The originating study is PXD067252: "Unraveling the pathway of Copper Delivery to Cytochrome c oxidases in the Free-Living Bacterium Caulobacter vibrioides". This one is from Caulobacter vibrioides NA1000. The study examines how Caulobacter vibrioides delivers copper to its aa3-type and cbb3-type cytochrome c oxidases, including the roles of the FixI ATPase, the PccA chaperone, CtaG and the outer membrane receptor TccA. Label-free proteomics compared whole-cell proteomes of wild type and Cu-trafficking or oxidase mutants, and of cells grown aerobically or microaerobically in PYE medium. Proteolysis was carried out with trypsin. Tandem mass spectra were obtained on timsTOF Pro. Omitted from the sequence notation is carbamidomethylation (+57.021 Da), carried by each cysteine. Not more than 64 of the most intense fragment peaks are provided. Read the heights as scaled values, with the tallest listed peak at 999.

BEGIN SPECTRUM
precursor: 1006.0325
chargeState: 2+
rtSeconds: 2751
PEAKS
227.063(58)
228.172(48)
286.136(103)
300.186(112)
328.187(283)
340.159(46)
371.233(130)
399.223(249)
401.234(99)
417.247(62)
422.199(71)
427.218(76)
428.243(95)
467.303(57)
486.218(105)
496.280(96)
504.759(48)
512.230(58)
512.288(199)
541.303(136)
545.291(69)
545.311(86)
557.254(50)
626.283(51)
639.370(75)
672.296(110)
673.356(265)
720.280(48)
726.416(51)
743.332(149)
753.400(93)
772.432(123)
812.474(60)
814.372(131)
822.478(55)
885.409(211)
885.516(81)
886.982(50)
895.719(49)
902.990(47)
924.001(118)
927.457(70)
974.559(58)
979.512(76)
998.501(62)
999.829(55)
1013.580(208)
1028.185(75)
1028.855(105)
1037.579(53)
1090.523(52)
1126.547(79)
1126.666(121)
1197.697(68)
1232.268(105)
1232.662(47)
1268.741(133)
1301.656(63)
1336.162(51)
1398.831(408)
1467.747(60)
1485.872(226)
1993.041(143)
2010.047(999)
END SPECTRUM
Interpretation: LEAGDWAAALQLVQGALER (confidence 0.99)
Precursor error: -1.5 ppm
Matched peaks:
ion	m/z
y3+	417.25
y5+	545.31
y6+	673.36
y7+	772.43
y8+	885.52
y9+	1013.58
y10+	1126.67
y11+	1197.70
y12+	1268.74
b5+	486.22
b6+	672.30
b7+	743.33
b8+	814.37
b9+	885.41
b10+	998.50
b11+	1126.55
Probable co-eluting peptide: LDVAPISEIVDVVAADTFTRPIYAGNALETVQSSDSKK (4+), giving b3+ 328.19, b4+ 399.22, b5+ 496.28, y9+ 979.51